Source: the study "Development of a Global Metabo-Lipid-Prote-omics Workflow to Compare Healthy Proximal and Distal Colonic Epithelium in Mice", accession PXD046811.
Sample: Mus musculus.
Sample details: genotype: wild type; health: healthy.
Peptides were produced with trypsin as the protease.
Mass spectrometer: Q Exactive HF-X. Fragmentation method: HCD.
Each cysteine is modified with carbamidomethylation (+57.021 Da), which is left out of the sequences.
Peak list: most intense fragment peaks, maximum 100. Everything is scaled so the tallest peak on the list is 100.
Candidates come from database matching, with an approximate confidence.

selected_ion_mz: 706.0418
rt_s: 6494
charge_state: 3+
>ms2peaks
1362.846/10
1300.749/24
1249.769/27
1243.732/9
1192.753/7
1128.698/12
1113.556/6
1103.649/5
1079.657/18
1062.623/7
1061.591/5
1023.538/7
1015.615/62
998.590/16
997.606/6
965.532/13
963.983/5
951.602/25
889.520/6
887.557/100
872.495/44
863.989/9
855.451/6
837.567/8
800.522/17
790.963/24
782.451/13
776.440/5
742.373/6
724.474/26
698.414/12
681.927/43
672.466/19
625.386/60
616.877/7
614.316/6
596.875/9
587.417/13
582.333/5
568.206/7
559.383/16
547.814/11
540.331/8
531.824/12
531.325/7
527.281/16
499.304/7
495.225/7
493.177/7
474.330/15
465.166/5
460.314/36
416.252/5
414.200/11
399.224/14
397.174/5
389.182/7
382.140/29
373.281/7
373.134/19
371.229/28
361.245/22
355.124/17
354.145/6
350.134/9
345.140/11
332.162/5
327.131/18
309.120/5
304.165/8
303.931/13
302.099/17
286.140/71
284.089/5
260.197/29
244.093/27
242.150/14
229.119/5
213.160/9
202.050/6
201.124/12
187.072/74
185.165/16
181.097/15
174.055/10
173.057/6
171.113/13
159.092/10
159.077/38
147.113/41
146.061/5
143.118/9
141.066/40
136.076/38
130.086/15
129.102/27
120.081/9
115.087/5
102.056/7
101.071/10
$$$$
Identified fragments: {"101.071": "imm Q", "102.056": "imm E", "129.102": "y1-18", "130.086": "y1-17", "136.076": "imm Y", "143.118": "internal LG-28", "147.113": "y1", "159.077": "a2", "159.092": "imm W", "171.113": "internal LG", "173.057": "internal DG", "187.072": "b2", "242.150": "internal LQ", "244.093": "b3", "260.197": "y2", "284.089": "internal DGE-18", "302.099": "internal DGE", "304.165": "internal W(diox)L-28", "332.162": "internal W(diox)L", "345.140": "a4", "350.134": "internal GEY", "354.145": "internal YW(diox)-28", "355.124": "b4-18", "361.245": "y3", "373.134": "b4", "382.140": "internal YW(diox)", "389.182": "internal W(diox)LG", "474.330": "y4", "495.225": "internal YW(diox)L", "531.325": "y9-18^2+", "531.824": "y9-17^2+", "540.331": "y9^2+", "568.206": "internal GEYW(diox)", "587.417": "y5", "596.875": "y10^2+", "616.877": "y11-17^2+", "625.386": "y11^2+", "681.927": "y12^2+", "724.474": "y6", "782.451": "y13-17^2+", "790.963": "y13^2+", "863.989": "y14-17^2+", "872.495": "y14^2+", "951.602": "y8", "965.532": "y16^2+", "1062.623": "y9-17", "1079.657": "y9", "1192.753": "y10", "1249.769": "y11", "1362.846": "y12"}
Sequence: ADGEYW(diox)LGLQNLHLLTLK
Probability correct: 0.90
Alternatives: none in contention
Chemical formula: C97H150N24O29; Error: +1.7 ppm; Cleavages seen: 15 of 17; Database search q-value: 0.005; Protein: Microfibril-associated glycoprotein 4 (Mfap4, Q9D1H9); Organism: Mus musculus; Precursor neutral mass: 2115.104 Da; Residues the ladder does not order: A1-D2, N11-L12